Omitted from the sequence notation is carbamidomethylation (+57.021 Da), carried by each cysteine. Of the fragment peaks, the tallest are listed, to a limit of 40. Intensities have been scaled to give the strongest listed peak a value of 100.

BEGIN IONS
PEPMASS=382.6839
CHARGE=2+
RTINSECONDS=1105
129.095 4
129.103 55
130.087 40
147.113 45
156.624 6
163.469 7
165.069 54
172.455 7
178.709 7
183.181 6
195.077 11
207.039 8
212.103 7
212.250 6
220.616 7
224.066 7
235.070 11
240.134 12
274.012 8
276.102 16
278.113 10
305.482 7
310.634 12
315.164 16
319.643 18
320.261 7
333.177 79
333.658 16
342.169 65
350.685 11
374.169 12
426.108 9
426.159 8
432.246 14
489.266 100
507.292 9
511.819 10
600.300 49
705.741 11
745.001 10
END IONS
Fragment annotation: 489.266 [y5] | 333.177 [y3] | 129.103 [y1-18] | 600.300 [y6-17] | 147.113 [y1] | 130.087 [y1-17] | 276.102 [b2] | 315.164 [y3-18] | 432.246 [y4] | 374.169 [precursor-17^2+] | 350.685 [precursor-64^2+] | 212.103 [b2-64]
Peptide call: M(ox)QGVGEK
Probability correct: 98%
Modified residues: oxidation on M1; Precursor mass error: -0.3 ppm; Matched intensity: 56%; Protein: Ubiquitin carboxyl-terminal hydrolase 22 (USP22, Q9UPT9); Position in protein: 138-144; Taxon: Homo sapiens; Observed mass: 763.353 Da; Order not fixed by the main ion series: M1-Q2, G5-E6

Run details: The sample was prepared from Homo sapiens. The enzyme used for digestion was trypsin. Fragmentation technique: HCD.